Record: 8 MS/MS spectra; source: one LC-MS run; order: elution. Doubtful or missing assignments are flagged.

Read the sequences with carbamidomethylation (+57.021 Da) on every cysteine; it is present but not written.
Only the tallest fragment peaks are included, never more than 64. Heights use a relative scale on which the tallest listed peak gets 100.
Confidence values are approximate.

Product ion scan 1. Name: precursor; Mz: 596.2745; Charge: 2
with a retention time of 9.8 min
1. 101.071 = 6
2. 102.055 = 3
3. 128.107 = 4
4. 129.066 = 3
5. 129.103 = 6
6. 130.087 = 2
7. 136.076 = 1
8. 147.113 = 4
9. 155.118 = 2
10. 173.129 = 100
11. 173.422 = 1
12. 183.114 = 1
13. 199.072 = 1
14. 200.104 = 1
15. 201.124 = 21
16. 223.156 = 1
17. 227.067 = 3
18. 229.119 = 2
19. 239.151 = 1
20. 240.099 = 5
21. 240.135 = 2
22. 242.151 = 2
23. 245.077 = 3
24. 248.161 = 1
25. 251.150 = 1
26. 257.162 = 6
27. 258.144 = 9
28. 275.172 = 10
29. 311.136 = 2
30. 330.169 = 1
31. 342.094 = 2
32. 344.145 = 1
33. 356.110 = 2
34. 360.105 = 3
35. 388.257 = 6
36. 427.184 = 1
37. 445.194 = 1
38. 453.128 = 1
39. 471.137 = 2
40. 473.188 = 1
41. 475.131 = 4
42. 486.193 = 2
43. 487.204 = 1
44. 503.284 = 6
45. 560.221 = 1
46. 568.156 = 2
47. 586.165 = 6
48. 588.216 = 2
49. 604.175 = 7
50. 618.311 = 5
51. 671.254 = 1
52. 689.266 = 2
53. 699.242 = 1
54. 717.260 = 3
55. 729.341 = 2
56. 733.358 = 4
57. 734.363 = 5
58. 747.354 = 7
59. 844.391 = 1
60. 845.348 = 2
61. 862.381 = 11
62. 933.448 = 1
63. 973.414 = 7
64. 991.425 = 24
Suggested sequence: TVEDEDDIQK
Match confidence: 99%
Precursor error: +3.5 ppm
Precursor neutral mass: 1190.534 Da
Annotated peaks: 173.129 -> a2, 991.425 -> y8, 201.124 -> b2, 862.381 -> y7, 275.172 -> y2, 258.144 -> y2-NH3, 747.354 -> y6, 973.414 -> y8-H2O, 388.257 -> y3, 101.071 -> Q immonium, 129.103 -> y1-H2O, 257.162 -> y2-H2O, 503.284 -> y4, 618.311 -> y5, 147.113 -> y1, 475.131 -> int. DEDD, 245.077 -> int. ED, 360.105 -> int. DED, 102.055 -> E immonium, 227.067 -> int. ED-H2O, 689.266 -> b6, 242.151 -> int. IQ, 342.094 -> int. DED-H2O, 130.087 -> y1-NH3, 229.119 -> int. VE, 729.341 -> y6-H2O, 845.348 -> y7-NH3, 344.145 -> int. VED, 427.184 -> b4-H2O, 330.169 -> b3, 183.114 -> b2-H2O, 473.188 -> int. VEDE, 671.254 -> b6-H2O, 445.194 -> b4

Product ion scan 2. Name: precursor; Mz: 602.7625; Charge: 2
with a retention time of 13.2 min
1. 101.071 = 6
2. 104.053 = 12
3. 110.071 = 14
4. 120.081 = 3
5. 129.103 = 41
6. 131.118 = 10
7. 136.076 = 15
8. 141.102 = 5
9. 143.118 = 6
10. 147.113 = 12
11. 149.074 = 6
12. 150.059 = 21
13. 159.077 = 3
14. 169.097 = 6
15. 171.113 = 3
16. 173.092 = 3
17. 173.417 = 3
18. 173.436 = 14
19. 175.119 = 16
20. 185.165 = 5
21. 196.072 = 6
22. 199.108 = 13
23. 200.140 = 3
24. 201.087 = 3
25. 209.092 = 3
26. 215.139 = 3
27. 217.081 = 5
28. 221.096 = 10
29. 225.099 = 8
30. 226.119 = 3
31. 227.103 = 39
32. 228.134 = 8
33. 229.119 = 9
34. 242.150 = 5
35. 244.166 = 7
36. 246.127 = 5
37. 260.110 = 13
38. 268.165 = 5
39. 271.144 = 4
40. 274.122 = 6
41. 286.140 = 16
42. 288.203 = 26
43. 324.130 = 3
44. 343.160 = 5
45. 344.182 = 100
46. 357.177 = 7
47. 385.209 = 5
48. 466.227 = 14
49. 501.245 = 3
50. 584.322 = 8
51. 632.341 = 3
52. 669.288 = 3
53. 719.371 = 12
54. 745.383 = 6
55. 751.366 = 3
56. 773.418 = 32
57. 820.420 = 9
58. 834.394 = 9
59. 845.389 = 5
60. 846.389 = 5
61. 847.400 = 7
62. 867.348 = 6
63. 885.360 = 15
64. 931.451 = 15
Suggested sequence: LSHDTDSEVAM
Match confidence: 75%
Precursor neutral mass: 1203.510 Da
Annotated peaks: 150.059 -> y1, 885.360 -> b8, 110.071 -> H immonium, 104.053 -> M immonium, 221.096 -> y2, 867.348 -> y8, 669.288 -> b6

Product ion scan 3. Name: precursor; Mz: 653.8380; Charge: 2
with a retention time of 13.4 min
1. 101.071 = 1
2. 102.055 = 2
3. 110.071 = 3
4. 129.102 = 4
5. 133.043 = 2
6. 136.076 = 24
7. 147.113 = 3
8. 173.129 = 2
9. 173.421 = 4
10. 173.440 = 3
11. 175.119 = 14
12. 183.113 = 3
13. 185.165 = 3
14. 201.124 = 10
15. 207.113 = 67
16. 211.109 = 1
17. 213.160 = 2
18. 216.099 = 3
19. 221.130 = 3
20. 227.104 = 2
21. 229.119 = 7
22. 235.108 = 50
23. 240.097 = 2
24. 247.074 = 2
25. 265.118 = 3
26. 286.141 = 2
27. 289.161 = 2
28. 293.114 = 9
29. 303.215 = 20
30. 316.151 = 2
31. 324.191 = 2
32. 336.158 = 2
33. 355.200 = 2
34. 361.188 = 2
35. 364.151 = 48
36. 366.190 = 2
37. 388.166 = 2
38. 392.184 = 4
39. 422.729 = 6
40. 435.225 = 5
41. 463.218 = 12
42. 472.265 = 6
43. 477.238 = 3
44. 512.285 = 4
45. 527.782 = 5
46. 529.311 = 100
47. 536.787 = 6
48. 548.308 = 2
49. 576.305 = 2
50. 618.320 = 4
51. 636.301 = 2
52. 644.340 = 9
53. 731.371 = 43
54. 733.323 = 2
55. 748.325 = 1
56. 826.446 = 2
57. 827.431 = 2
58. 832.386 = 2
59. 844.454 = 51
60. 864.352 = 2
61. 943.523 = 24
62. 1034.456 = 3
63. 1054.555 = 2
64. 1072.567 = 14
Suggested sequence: AYEVLSDPEKR
Match confidence: 99%
Precursor error: +3.8 ppm
Precursor neutral mass: 1305.661 Da
Annotated peaks: 529.311 -> y4, 207.113 -> a2, 844.454 -> y7, 235.108 -> b2, 364.151 -> b3, 731.371 -> y6, 136.076 -> Y immonium, 943.523 -> y8, 303.215 -> y2, 175.119 -> y1, 1072.567 -> y9, 463.218 -> b4, 201.124 -> int. LS, 293.114 -> int. YE, 644.340 -> y5, 229.119 -> int. EV, 472.265 -> y8++, 536.787 -> y9++, 422.729 -> y7++, 527.782 -> y9-H2O++, 435.225 -> a4, 512.285 -> y4-NH3, 392.184 -> int. YEV, 618.320 -> y10++, 183.113 -> int. LS-H2O, 185.165 -> int. VL-CO, 265.118 -> int. YE-CO, 355.200 -> int. PEK, 1054.555 -> y9-H2O, 102.055 -> E immonium, 227.104 -> int. PE, 213.160 -> int. VL, 173.129 -> int. LS-CO, 826.446 -> y7-H2O, 576.305 -> b5, 827.431 -> y7-NH3, 336.158 -> a3, 548.308 -> a5, 366.190 -> y6++, 316.151 -> int. LSD, 211.109 -> int. EV-H2O

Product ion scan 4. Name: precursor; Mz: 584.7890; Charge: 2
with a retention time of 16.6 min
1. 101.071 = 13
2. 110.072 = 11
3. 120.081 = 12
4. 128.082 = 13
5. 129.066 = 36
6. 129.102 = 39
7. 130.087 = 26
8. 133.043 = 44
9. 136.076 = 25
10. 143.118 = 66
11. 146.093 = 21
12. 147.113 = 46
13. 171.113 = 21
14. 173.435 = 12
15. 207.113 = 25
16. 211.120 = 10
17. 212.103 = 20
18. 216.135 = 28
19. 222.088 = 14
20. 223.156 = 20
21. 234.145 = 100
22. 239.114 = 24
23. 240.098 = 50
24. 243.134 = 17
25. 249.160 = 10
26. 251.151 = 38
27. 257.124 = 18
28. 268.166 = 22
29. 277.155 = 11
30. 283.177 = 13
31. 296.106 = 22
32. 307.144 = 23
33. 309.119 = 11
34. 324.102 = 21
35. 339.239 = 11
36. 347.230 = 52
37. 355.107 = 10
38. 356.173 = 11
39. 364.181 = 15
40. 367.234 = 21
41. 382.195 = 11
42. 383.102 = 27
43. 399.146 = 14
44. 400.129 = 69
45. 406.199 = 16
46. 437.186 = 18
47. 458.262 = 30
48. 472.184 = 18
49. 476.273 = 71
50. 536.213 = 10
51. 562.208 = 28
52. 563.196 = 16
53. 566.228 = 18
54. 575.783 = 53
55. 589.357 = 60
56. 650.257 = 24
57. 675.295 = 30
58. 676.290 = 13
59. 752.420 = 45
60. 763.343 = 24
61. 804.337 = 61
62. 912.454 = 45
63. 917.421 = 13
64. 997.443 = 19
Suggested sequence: QQCYIELSK
Match confidence: 99%
Precursor error: +3.5 ppm
Precursor neutral mass: 1167.563 Da
Annotated peaks: 234.145 -> y2, 476.273 -> y4, 400.129 -> b3-NH3, 804.337 -> b6-H2O, 589.357 -> y5, 575.783 -> prec-H2O++, 347.230 -> y3, 240.098 -> b2-NH3, 147.113 -> y1, 752.420 -> y6, 912.454 -> y7, 133.043 -> C(cam) immonium, 129.102 -> y1-H2O, 675.295 -> b5-H2O, 458.262 -> y4-H2O, 562.208 -> b4-H2O, 216.135 -> y2-H2O, 130.087 -> y1-NH3, 136.076 -> Y immonium, 239.114 -> b2-H2O, 296.106 -> int. CY-CO, 324.102 -> int. CY, 437.186 -> int. CYI, 257.124 -> b2, 566.228 -> int. CYIE, 243.134 -> int. IE, 406.199 -> int. YIE, 563.196 -> b4-NH3, 399.146 -> b3-H2O, 917.421 -> b7-H2O, 101.071 -> a1, 277.155 -> int. YI, 249.160 -> int. YI-CO

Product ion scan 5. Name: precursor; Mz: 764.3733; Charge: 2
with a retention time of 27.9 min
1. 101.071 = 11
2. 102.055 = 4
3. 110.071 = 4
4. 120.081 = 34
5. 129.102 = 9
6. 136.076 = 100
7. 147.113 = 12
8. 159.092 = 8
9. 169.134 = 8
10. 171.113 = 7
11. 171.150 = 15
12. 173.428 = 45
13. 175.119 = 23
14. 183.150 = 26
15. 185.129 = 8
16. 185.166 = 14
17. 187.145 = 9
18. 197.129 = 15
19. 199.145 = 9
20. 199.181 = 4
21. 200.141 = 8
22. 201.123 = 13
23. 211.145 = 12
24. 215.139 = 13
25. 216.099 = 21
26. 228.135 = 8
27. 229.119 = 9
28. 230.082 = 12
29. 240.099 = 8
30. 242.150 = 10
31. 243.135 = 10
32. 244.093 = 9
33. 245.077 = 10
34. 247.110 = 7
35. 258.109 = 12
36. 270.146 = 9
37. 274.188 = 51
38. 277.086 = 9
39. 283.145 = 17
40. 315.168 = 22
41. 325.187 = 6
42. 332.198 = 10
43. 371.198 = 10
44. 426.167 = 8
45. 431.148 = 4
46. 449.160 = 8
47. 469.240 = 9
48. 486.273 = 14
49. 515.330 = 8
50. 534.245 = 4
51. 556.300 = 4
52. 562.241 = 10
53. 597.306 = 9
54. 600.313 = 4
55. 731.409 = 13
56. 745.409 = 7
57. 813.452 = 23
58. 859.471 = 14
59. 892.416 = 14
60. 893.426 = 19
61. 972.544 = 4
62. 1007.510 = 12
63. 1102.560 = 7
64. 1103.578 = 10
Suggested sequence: FYDELQTDVQIR at M+1
Match confidence: 50%
Not ruled out: FYDELQ[+0.9840]TDVQIR (25%)
The 1 Da shift has two readings: isotope or deamidation.
Precursor neutral mass: 1526.732 Da (M+1 peak)
Annotated peaks (first sequence): 136.076 -> Y immonium, 120.081 -> F immonium, 175.119 -> y1, 283.145 -> a2, 859.471 -> y7, 731.409 -> y6, 101.071 -> Q immonium, 515.330 -> y4, 426.167 -> b3, 972.544 -> y8, 102.055 -> E immonium

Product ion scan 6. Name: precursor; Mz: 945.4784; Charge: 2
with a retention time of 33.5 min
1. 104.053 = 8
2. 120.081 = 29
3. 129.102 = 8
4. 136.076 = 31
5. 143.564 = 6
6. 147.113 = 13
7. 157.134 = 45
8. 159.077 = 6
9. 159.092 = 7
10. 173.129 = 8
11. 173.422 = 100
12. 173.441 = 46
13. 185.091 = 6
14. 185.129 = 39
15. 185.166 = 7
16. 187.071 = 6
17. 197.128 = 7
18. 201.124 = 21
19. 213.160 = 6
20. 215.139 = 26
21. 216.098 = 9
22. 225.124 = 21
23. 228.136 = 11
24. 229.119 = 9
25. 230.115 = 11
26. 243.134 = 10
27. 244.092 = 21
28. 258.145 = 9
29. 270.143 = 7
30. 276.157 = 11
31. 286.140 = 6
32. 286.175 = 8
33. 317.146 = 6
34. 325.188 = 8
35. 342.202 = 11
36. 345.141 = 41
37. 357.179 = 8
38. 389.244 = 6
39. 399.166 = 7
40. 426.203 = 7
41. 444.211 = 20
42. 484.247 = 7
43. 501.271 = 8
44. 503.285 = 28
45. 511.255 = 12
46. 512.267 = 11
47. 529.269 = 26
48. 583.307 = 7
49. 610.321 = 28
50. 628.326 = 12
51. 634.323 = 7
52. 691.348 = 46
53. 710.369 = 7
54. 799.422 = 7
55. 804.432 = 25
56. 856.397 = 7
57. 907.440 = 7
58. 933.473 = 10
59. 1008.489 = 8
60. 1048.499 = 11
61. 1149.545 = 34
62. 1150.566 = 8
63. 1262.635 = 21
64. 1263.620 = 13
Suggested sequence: ALTGGEVITDELGMNLEK
Match confidence: 99%
Precursor error: -1.6 ppm
Precursor neutral mass: 1888.942 Da
Annotated peaks: 691.348 -> y6, 157.134 -> a2, 345.141 -> int. TGGE, 185.129 -> b2, 1149.545 -> y10, 503.285 -> y4, 610.321 -> b7-H2O, 529.269 -> b6, 804.432 -> y7, 1262.635 -> y11, 244.092 -> int. GGE, 147.113 -> y1, 628.326 -> b7, 511.255 -> b6-H2O, 1048.499 -> y9, 342.202 -> int. EVI, 276.157 -> y2, 933.473 -> y8, 258.145 -> y2-H2O, 216.098 -> int. TGG, 104.053 -> M immonium, 325.188 -> b4-H2O, 129.102 -> y1-H2O, 357.179 -> int. NLE, 286.175 -> b3, 501.271 -> a6, 634.323 -> y5, 389.244 -> y3, 286.140 -> int. GEV

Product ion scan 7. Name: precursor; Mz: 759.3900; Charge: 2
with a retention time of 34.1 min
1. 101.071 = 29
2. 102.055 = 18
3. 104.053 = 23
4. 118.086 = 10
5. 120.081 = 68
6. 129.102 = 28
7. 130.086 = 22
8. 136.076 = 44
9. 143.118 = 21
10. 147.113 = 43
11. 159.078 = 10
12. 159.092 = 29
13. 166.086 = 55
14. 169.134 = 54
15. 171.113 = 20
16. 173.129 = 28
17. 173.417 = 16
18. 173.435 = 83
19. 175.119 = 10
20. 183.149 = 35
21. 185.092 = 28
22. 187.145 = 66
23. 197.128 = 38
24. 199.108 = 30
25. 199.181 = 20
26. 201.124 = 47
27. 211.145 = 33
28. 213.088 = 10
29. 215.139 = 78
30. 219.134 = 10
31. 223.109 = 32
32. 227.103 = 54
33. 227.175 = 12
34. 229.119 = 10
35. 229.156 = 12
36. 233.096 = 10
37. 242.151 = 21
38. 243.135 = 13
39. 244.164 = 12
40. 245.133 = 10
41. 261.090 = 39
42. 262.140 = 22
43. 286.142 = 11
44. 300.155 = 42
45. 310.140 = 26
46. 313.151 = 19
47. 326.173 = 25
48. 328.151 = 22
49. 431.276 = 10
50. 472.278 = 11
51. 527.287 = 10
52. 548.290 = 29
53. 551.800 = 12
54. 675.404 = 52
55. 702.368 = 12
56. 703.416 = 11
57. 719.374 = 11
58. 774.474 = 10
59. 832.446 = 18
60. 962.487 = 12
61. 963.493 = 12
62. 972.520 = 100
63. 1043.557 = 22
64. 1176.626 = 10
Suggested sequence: TLMEAPLVDMEIR
Match confidence: 75%
Precursor neutral mass: 1516.765 Da
Annotated peaks: 972.520 -> y8, 215.139 -> b2, 187.145 -> a2, 197.128 -> b2-H2O, 548.290 -> y4, 104.053 -> M immonium, 1043.557 -> y9, 102.055 -> E immonium, 175.119 -> y1

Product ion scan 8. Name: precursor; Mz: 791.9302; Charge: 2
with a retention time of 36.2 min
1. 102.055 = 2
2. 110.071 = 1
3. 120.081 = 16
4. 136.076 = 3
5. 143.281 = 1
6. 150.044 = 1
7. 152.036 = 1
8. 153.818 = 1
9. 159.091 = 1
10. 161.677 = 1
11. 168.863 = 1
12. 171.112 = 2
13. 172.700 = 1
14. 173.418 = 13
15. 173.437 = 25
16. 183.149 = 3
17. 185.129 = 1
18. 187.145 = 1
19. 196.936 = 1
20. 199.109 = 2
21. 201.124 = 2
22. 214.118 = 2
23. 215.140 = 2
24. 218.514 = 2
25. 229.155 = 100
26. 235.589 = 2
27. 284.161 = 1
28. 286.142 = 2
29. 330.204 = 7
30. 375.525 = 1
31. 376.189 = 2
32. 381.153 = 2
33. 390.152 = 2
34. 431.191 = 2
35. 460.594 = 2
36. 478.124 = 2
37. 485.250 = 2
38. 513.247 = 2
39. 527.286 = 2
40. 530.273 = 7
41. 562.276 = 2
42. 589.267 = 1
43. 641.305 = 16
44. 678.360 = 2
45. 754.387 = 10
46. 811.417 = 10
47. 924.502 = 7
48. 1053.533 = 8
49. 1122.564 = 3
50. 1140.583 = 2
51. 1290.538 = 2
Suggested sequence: LFDHQLGLESLTPI
Match confidence: 99%
Precursor error: +3.5 ppm
Precursor neutral mass: 1581.846 Da
Annotated peaks: 229.155 -> y2, 120.081 -> F immonium, 641.305 -> b5, 811.417 -> b7, 754.387 -> b6, 1053.533 -> b9, 330.204 -> y3, 924.502 -> b8, 1122.564 -> b10-H2O, 513.247 -> b4, 562.276 -> b10-NH3++, 381.153 -> int. DHQ, 1140.583 -> b10, 215.140 -> int. LT, 201.124 -> int. SL, 376.189 -> b3, 199.109 -> int. TP, 171.112 -> int. LG, 485.250 -> a4, 102.055 -> E immonium, 187.145 -> int. LT-CO, 110.071 -> H immonium

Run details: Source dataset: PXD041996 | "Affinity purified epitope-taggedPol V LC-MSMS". organism=Arabidopsis thaliana. Sample conditions: strain: T87 cell line; material: cultured cells; genotype: stably expressing 3xFLAG-10xHis-NRPE1 and GFP; extract: anti-FLAG affinity purified Pol V complex; medium: JPL3 medium. The proteins were cleaved with trypsin. Note that the data were acquired on Q Exactive with HCD fragmentation.